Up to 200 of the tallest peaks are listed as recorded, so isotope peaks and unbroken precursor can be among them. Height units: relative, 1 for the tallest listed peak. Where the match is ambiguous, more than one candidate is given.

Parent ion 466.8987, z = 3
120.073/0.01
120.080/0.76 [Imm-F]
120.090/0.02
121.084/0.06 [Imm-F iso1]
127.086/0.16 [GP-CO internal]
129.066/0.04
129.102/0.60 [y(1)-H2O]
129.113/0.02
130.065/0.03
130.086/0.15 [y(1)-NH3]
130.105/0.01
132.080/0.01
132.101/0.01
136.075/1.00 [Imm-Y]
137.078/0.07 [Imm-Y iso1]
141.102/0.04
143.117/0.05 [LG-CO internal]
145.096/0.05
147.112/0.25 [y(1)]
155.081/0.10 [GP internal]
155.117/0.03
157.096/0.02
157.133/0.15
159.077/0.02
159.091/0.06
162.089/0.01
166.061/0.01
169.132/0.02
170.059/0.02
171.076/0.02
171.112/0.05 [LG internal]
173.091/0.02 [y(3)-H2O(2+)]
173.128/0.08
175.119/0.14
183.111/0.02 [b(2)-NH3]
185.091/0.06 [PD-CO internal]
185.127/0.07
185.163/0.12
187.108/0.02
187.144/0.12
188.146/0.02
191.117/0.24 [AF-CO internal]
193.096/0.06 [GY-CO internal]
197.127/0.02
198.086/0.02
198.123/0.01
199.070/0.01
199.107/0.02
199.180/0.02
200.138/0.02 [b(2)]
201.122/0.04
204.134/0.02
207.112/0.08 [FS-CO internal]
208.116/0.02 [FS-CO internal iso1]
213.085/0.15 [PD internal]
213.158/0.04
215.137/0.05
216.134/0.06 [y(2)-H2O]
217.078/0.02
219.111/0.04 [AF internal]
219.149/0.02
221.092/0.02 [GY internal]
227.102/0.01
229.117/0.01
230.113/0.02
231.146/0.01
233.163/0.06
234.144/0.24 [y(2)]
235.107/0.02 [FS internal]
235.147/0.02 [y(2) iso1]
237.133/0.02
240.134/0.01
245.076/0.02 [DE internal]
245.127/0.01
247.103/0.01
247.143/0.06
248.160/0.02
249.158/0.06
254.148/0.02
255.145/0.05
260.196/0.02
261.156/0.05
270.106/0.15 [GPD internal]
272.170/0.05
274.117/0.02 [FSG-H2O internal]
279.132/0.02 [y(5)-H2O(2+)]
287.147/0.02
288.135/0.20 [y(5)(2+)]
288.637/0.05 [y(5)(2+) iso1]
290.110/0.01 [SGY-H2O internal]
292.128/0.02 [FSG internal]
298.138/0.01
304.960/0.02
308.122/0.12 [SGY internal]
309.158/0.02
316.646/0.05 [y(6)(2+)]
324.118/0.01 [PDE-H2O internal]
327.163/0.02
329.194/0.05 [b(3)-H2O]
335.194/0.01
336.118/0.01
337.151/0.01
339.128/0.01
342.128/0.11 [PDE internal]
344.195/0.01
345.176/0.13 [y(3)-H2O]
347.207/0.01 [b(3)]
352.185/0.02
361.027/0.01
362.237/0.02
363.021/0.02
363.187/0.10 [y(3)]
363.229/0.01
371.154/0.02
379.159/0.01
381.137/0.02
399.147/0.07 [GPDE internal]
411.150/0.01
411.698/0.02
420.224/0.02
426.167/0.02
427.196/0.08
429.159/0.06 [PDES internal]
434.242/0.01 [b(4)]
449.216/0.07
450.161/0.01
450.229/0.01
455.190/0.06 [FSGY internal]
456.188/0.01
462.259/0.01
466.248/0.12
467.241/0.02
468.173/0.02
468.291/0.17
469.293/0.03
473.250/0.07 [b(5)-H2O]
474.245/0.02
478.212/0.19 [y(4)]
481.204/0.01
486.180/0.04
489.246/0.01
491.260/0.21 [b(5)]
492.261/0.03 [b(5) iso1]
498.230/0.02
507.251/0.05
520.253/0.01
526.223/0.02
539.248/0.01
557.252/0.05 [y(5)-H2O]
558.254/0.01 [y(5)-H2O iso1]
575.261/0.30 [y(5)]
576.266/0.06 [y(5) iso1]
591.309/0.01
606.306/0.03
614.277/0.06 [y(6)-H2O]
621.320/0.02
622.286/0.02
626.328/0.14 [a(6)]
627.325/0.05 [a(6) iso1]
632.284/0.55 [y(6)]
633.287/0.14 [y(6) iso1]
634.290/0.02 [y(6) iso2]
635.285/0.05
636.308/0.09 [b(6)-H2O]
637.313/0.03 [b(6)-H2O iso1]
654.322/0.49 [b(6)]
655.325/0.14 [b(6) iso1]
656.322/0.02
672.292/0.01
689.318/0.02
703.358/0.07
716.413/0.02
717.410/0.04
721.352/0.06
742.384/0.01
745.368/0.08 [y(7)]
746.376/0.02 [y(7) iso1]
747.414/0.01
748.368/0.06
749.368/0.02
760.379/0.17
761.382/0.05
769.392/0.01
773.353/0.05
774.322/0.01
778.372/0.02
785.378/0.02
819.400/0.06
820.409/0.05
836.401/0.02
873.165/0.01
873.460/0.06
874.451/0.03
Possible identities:
#1 KAFSGYLGPDESK (prob. 99%)
Calculated monoisotopic mass: 1397.6827 Da
Precursor error: -6.0 ppm
Bond coverage: 11 of 12
Precursor neutral mass: 1397.674 Da

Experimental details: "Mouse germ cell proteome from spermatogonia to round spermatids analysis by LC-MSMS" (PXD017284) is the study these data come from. The sample analysed here came from Mus musculus. The sample: material: male germ cells; fraction: fraction 2. Protease: trypsin. Measured on Q Exactive HF (HCD).